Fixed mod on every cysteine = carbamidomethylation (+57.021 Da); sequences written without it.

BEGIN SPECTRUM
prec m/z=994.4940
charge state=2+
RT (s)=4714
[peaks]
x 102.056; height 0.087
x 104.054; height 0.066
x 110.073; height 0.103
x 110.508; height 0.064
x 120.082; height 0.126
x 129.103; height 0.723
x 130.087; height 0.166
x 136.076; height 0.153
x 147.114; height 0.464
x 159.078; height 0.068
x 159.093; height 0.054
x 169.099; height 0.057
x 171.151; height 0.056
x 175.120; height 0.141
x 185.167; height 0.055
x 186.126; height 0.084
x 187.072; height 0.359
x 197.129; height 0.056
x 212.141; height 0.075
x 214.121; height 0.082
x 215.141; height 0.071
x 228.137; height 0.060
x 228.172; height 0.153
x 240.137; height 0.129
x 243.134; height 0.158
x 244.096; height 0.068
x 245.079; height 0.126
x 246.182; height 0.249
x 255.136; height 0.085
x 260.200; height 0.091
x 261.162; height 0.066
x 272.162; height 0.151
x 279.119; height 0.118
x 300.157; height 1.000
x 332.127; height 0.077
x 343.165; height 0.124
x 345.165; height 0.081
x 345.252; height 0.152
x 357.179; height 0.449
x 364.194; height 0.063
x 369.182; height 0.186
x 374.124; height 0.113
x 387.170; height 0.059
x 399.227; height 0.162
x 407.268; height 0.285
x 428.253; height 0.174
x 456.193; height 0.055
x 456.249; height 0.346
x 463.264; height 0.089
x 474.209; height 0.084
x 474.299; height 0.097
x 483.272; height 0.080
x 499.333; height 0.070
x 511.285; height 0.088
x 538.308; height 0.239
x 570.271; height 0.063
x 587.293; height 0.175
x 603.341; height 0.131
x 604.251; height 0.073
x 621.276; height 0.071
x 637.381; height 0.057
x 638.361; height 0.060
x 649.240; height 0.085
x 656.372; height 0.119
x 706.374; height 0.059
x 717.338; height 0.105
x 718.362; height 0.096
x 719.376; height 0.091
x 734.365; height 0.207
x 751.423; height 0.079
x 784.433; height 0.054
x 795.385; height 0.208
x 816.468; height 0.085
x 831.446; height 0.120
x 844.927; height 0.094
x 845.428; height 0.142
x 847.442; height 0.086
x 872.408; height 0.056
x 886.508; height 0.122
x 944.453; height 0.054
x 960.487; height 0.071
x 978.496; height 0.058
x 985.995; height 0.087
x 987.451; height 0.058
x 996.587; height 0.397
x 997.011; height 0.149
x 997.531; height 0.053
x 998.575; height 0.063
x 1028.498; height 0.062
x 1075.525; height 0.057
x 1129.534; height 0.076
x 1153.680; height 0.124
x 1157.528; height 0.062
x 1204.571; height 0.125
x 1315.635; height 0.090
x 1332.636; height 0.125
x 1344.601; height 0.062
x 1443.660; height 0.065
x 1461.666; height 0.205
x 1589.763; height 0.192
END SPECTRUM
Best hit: DALVKEQEDEIDEEVVK, secure, 99%
Modifications: none; Elemental formula: C84H138N20O35; Theoretical neutral mass: 1986.9633 Da; Share of listed intensity explained: 46%; Bond coverage: 15 of 16; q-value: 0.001; Protein match: Eukaryotic peptide chain release factor GTP-binding subunit (SUP35, O13354); Protein positions: 268-284; Taxon: Candida albicans; Neutral mass: 1986.973 Da; Order taken from the database: D1-A2
Fragment matches: 102.056 is imm(E), 129.103 is y1-H2O, 130.087 is y1-NH3, 147.114 is y1, 159.078 is a2, 187.072 is b2, 228.172 is y2-H2O, 246.182 is y2, 272.162 is a3, 300.157 is b3, 345.252 is y3, 374.124 is int. EDE, 399.227 is b4, 474.299 is y4, 570.271 is b10-H2O++, 603.341 is y5, 638.361 is b6-H2O, 656.372 is b6, 718.362 is y6, 784.433 is b7, 795.385 is y13++, 831.446 is y7, 844.927 is y14++, 845.428 is y14++ 13C, 960.487 is y8, 985.995 is precursor-NH3++, 1028.498 is b9, 1075.525 is y9, 1157.528 is b10, 1204.571 is y10, 1332.636 is y11, 1443.660 is y12-H2O, 1461.666 is y12, 1589.763 is y13

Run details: Biological source: Candida albicans. Sample conditions: material: isolated mitochondria; extract: FASP trypsin digest. The sample was digested using trypsin. Peptides were fragmented with HCD and the spectra were recorded on LTQ Orbitrap Elite.